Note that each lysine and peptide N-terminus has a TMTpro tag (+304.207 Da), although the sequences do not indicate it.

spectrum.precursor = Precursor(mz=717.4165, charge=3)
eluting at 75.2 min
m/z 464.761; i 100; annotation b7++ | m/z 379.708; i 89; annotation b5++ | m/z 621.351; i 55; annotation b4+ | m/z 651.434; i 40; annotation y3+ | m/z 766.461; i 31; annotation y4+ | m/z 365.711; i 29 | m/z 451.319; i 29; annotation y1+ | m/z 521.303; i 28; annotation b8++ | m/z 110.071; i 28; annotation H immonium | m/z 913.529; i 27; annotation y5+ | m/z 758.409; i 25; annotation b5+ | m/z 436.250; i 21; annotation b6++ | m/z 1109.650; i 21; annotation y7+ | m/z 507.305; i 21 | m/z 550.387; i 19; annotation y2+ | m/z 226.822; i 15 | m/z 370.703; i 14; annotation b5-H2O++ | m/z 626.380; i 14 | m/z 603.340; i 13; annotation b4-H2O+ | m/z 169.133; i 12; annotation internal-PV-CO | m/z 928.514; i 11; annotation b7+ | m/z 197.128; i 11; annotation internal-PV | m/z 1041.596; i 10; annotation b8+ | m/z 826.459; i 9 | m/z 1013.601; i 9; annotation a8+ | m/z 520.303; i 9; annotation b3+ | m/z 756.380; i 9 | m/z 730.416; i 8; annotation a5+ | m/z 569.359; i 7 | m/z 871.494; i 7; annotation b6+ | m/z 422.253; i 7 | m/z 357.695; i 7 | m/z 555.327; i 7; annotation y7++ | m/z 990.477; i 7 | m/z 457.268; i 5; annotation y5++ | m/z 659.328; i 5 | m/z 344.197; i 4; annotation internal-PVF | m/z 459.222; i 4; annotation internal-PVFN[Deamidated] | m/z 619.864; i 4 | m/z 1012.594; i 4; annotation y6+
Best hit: GGTTHIGLPVFN[Deamidated]TVK
P(correct): 99%
Close rivals: nothing close
Elemental formula: C86[13C]14H162N20[15N]4O27 | Monoisotopic mass: 2149.2392 Da | Precursor mass error: -5.4 ppm | Share of listed intensity explained: 83% | Order not shown by the fragments: G1-T3

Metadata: Protein digestion was performed with trypsin. Data were collected on Orbitrap Fusion Lumos.